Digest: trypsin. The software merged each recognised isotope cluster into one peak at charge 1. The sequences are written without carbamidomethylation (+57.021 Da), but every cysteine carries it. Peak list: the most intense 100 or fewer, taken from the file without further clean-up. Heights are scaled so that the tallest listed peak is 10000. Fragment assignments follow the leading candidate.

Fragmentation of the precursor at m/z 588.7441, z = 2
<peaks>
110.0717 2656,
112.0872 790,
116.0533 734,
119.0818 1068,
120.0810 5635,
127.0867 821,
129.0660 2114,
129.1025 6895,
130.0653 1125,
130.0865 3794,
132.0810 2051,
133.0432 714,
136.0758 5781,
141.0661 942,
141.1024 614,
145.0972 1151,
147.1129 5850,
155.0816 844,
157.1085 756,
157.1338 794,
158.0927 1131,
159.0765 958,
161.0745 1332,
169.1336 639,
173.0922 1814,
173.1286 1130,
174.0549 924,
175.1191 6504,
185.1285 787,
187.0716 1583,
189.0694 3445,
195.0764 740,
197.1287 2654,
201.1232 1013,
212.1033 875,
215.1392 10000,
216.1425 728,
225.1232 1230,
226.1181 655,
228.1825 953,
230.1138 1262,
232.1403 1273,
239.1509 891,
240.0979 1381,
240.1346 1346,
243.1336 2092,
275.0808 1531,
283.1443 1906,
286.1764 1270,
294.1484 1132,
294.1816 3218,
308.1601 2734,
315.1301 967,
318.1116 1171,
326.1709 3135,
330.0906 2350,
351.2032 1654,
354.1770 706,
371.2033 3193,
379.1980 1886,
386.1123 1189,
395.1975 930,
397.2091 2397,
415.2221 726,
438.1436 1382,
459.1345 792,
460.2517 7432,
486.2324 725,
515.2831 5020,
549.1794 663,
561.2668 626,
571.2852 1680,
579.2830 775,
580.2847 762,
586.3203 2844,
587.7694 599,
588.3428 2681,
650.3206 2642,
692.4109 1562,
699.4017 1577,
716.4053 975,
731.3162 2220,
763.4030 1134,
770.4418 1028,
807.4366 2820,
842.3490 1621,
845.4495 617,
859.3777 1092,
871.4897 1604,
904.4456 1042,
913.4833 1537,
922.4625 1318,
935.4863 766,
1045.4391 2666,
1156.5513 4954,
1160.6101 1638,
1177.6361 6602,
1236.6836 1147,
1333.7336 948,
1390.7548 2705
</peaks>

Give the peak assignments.
120.0810: imm F, 129.1025: y1-H2O, 130.0865: y1-NH3, 133.0432: imm C(cam), 136.0758: imm Y, 147.1129: y1, 161.0745: a2, 189.0694: b2, 294.1816: y2, 315.1301: internal GEQ, 318.1116: b3, 438.1436: internal CNY, 571.2852: y4, 731.3162: y5, 842.3490: y6-NH3, 859.3777: y6, 1045.4391: y8

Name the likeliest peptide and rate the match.
MGEQCNYFK [99%]

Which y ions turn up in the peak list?
y1, y2, y4, y5, y6 and y8.

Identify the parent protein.
Cyclic GMP-AMP synthase-like receptor (LOC118261912, A0A2H1W736, Spodoptera frugiperda), residues 45 to 53; number of other genes with the same peptide: 1.